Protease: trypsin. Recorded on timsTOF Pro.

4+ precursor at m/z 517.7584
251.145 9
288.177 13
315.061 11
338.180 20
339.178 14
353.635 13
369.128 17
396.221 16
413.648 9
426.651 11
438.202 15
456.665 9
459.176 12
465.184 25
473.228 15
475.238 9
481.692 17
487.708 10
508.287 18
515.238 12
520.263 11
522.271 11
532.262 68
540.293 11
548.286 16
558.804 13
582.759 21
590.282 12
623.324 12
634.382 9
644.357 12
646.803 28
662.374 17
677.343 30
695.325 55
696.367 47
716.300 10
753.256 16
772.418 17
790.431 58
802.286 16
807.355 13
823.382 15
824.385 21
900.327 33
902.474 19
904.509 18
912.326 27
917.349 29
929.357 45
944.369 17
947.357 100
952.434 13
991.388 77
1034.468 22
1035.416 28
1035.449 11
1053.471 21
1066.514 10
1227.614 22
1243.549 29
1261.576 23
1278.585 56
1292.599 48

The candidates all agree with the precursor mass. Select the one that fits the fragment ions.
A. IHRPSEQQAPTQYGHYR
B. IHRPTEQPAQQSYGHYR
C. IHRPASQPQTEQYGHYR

C, i.e. IHRPASQPQTEQYGHYR. Matching b and y ions: 7 for A, 5 for B and 14 for C.

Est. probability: 0.99
Fragment assignments: 251.145: b2, 288.177: b5++, 338.180: y2, 475.238: y3, 515.238: y4-NH3, 532.262: y4, 558.804: b10++, 582.759: y9-NH3++, 623.324: b11++, 644.357: b6-H2O, 662.374: b6, 695.325: y5, 772.418: b7-H2O, 790.431: b7, 823.382: y6, 952.434: y7, 1035.449: y8-H2O, 1053.471: y8, 1227.614: b11-H2O, 1261.576: y10-NH3, 1278.585: y10